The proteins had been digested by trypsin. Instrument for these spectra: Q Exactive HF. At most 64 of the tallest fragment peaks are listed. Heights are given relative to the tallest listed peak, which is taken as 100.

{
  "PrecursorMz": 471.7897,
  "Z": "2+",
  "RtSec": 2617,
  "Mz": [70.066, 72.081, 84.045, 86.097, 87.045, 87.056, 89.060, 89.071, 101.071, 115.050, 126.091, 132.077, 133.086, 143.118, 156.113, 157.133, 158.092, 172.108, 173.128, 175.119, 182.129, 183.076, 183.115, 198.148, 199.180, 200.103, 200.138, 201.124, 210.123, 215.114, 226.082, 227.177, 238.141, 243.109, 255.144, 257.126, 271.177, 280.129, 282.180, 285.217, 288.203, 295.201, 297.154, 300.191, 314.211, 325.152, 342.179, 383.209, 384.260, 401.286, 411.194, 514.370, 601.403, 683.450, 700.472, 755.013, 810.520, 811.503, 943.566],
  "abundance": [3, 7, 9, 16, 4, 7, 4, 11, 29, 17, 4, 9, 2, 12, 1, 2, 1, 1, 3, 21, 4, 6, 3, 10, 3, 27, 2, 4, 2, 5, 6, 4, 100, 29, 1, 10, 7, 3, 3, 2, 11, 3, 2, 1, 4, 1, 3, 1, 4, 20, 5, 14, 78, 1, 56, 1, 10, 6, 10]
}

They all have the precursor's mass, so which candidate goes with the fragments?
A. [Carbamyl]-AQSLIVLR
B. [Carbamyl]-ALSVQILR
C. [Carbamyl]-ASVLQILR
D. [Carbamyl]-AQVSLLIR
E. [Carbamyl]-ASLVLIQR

Choice D, [Carbamyl]-AQVSLLIR. b and y ions matched in the spectrum: 5 for A, 4 for B, 4 for C, 9 for D and 2 for E.

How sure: highly likely
Fragment annotation: 175.12 y1, 288.20 y2, 401.29 y3, 514.37 y4, 601.40 y5, 700.47 y6, 115.05 b1, 243.11 b2, 342.18 b3, 158.09 y1-NH3, 271.18 y2-NH3, 384.26 y3-NH3, 683.45 y6-NH3, 810.52 y7-H2O, 811.50 y7-NH3, 226.08 b2-NH3, 325.15 b3-NH3, 411.19 b4-H2O, 87.06 a1, 215.11 a2, 173.13 int. SL-CO, 183.12 int. SL-H2O, 199.18 int. LL-CO, 201.12 int. SL, 227.18 int. LL, 282.18 int. VSL-H2O, 300.19 int. VSL, 72.08 Imm-V, 84.05 Imm-Q-NH3, 86.10 Imm-L/I, 101.07 Imm-Q